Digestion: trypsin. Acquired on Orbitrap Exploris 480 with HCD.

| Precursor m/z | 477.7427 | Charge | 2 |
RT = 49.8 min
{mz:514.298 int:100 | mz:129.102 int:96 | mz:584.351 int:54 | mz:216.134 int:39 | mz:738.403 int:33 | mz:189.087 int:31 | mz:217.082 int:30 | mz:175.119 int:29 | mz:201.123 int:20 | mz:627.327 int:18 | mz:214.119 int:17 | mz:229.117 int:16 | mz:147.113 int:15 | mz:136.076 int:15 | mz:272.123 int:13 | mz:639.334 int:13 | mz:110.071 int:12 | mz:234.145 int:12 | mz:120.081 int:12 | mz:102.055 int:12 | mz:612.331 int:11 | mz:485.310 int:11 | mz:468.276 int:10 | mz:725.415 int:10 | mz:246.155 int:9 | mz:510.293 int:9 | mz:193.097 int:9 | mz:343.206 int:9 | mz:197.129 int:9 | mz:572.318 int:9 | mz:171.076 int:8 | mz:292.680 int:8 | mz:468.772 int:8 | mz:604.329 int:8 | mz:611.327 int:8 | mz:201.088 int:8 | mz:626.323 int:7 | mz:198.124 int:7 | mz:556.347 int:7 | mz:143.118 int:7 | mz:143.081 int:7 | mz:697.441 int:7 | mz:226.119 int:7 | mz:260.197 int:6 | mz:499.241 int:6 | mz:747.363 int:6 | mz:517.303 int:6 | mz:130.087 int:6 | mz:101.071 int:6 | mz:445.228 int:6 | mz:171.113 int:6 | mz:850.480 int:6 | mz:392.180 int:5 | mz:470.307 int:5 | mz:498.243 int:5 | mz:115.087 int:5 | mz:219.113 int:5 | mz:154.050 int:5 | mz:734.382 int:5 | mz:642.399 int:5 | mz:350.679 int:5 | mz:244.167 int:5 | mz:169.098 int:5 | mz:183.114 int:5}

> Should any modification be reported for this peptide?
No, none to report.

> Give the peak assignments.
129.102: y(1)-H2O; 216.134: y(2)-H2O; 738.403: y(6); 189.087: a(2); 217.082: b(2); 147.113: y(1); 136.076: imm. Y; 639.334: y(5); 234.145: y(2); 102.055: imm. E; 510.293: y(4); 130.087: y(1)-NH3; 392.180: internal VEY

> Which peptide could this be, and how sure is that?
SEVEYLSK
Assignment confidence: high
Runners-up: nothing close

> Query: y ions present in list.
y1, y2, y4, y5 and y6.

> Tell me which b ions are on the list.
b2.

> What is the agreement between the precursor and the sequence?
The calculated m/z comes out at 477.7426, for an error of +0.3 ppm.

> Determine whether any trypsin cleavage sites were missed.
Missed sites: 0.